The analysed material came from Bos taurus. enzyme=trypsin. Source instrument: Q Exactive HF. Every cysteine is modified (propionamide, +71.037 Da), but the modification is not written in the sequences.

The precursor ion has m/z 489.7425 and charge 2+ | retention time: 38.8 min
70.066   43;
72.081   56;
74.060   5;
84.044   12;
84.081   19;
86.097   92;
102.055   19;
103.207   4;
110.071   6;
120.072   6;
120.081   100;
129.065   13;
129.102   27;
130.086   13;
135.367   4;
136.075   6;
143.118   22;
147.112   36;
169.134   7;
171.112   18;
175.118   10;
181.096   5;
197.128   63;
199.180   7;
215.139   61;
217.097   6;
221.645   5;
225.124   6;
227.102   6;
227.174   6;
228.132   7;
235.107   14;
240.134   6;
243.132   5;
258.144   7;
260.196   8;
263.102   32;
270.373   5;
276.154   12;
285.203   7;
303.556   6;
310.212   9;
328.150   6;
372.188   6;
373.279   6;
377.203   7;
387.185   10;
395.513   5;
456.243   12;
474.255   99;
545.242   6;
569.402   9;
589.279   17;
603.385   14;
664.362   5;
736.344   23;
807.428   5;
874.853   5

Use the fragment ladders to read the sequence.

Precursor (2+) at m/z 489.7425: neutral mass 977.470 Da.

For the y series, read from the C-terminus and start from water plus a proton (19.018):
y1 147.112: +128.094 = K
y2 276.154: +129.042 = E
y3 377.203: +101.049 = T
y4 474.255: +97.052 = P
y5 589.279: +115.024 = D
y6 736.344: +147.065 = F
Gap between the last y ion and the whole peptide (MH+): 242.13 = possibly E + L/I, or K + N (order not shown)

What the steps support is [gap 242.13]FDPTEK; they leave the rest open.

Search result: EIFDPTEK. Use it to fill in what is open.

The gap of 242.13 is EI, calculated 242.127.
The whole peptide comes to 977.471 Da, against 977.470 measured.

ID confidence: 0.99
Interpreted peaks: imm. P at 70.066, imm. T at 74.060, imm. E-H2O at 84.044, imm. K-NH3 at 84.081, imm. L/I at 86.097, a1 at 102.055, imm. F at 120.081, y1-H2O at 129.102, y1-NH3 at 130.086, y1 at 147.112, a2 at 215.139, b2-H2O at 225.124, internal-FD-CO at 235.107, b2 at 243.132, y2-H2O at 258.144, internal-FD at 263.102, y2 at 276.154, internal-PTE at 328.150, b3-H2O at 372.188, y3 at 377.203, y4-H2O at 456.243, y4 at 474.255, y5 at 589.279, y6 at 736.344